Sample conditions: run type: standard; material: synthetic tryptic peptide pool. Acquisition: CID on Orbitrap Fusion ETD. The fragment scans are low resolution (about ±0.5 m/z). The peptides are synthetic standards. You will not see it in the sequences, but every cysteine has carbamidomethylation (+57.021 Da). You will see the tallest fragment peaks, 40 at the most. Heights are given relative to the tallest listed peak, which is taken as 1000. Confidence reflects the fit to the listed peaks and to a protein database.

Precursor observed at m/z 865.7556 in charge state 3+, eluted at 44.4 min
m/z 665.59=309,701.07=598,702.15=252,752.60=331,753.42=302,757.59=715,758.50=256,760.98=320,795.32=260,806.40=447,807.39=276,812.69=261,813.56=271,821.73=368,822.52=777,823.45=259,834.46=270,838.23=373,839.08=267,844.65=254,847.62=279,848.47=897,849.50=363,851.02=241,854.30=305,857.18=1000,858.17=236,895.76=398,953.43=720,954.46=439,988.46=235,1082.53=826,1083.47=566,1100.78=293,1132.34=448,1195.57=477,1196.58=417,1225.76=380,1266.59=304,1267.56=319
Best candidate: MATQGHLTFKDVAIEFSQEEWK [high, 90%]
Share of listed intensity explained: 43%; Residues the ladder does not order: M1-V12, S17-E20, W21-K22
Interpreted peaks: {"806.40": "y6", "953.43": "y7", "1082.53": "y8", "1195.57": "y9", "1266.59": "y10", "665.59": "b12++", "701.07": "b13++", "757.59": "b14++", "895.76": "b16++", "1132.34": "b20++", "807.39": "y6 M+1", "954.46": "y7 M+1", "1083.47": "y8 M+1", "1196.58": "y9 M+1"}